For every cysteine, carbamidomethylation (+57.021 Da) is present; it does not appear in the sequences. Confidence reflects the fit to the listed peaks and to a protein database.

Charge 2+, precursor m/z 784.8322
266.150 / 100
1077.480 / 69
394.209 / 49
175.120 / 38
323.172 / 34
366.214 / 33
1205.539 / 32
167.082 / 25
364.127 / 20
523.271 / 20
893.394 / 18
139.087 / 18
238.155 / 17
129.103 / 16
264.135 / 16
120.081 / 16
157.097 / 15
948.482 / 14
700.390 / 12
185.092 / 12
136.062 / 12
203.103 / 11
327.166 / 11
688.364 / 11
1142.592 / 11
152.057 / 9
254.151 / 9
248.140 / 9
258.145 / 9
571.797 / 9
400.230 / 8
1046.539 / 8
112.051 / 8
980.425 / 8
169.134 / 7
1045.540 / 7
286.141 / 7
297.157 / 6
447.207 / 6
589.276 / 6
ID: S[Phospho]PVGAPSPNMNFDR (secure, 99%)
Calculated monoisotopic mass: 1567.6490 Da; Intensity explained: 62%; Bond coverage: 5 of 13; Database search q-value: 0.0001; Protein match: PH domain-containing protein (NCU02425, V5IKZ9); Position in protein: 6-19; Neutral mass: 1567.650 Da
Labelled peaks:
m/z 266.150: b3-H3PO4
m/z 1077.480: y9
m/z 394.209: b5-H3PO4
m/z 175.120: y1
m/z 323.172: b4-H3PO4
m/z 1205.539: y11
m/z 167.082: b2-H3PO4
m/z 364.127: b3
m/z 893.394: y7
m/z 129.103: internal VG-CO
m/z 120.081: imm. F
m/z 157.097: internal VG
m/z 185.092: internal PS
m/z 254.151: internal PVG
m/z 980.425: y8

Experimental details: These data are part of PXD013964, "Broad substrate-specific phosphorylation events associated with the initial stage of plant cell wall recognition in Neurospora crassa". Origin (species): Neurospora crassa. Experimental condition: strain: FGSC 2489; genotype: wild type; medium: Vogel's salts, pre-grown on 2% sucrose; treatment: cellobiose; dose: 0.5%; time: 2 minute; extract: IMAC phosphopeptide enrichment. Digestion: trypsin. Acquired on Q Exactive.